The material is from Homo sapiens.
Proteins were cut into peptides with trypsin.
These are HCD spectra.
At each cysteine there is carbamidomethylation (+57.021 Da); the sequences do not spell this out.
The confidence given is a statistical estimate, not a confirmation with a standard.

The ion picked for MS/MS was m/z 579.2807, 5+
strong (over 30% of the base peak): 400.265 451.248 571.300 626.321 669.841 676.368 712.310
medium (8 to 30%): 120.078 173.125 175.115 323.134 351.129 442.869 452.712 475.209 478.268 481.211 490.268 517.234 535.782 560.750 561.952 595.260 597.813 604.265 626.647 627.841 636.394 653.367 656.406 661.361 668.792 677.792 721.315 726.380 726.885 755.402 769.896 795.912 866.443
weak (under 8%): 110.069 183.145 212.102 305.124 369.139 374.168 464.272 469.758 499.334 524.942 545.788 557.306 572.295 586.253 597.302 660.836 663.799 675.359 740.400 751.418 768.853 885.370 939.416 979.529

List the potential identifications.
1. HGGMRDLHESSFSLSGSQIDDHVPKR (confidence 99%)

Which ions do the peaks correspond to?
y3 = 400.27 | y4 = 499.33 | y5 = 636.39 | y6 = 751.42 | y7 = 866.44 | y8 = 979.53 | y8²⁺ = 490.27 | y10²⁺ = 597.81 | y11²⁺ = 626.32 | y12²⁺ = 669.84 | y13²⁺ = 726.38 | y14²⁺ = 769.90 | b8²⁺ = 452.71 | b9²⁺ = 517.23 | b10²⁺ = 560.75 | b10³⁺ = 374.17 | b11²⁺ = 604.27 | b12²⁺ = 677.79 | b13²⁺ = 721.32 | b13³⁺ = 481.21 | y9-NH3²⁺ = 545.79 | y12-H2O²⁺ = 660.84 | b11-H2O²⁺ = 595.26 | b12-H2O²⁺ = 668.79 | b13-H2O²⁺ = 712.31 | b14-H2O²⁺ = 768.85 | imm. H = 110.07 | imm. F = 120.08 | y13²⁺+i = 726.89

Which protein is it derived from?
Dihydropyrimidinase-related protein 5 (DPYSL5, Q9BPU6), residues 522 to 547.

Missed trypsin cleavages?
Cleavage did not occur after R5 and K25; the total is 2.